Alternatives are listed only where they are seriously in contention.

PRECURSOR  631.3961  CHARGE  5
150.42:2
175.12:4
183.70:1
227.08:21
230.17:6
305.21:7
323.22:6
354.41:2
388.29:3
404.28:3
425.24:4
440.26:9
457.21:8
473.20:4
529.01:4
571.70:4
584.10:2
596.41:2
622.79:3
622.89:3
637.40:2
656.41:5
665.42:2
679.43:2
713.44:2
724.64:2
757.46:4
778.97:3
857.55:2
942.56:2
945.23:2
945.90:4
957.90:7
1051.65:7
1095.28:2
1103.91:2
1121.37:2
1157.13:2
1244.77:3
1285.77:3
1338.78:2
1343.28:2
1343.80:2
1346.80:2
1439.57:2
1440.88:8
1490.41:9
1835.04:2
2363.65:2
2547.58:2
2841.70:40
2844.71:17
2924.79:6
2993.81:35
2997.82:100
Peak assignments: y1 at 175.12, whole tag at 305.21, b1 at 404.28, y4 at 440.26, b7^3 at 571.70, y9^2 at 622.89, parent^3 at 1051.65, y9 at 1244.77, y11 at 1440.88
Rank 1: [TMTpro]-VK[TMTpro]TDK[TMTpro]VEPVGLTTK[TMTpro]PPAR (confidence 90%)
Modifications: a TMTpro tag on the N-terminus, a TMTpro tag on K2, a TMTpro tag on K5 and a TMTpro tag on K14
Mass error: +0.1 ppm
Explained intensity: 12%
Observed mass: 3151.944 Da
Order taken from the database: K2-E7, P8-V9, G10-K14, P15-A17

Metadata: Enzyme: trypsin. The instrument was Orbitrap Exploris 480. Peaks come from MaxQuant's processed lists, in which most multiply charged fragments are given as 1+.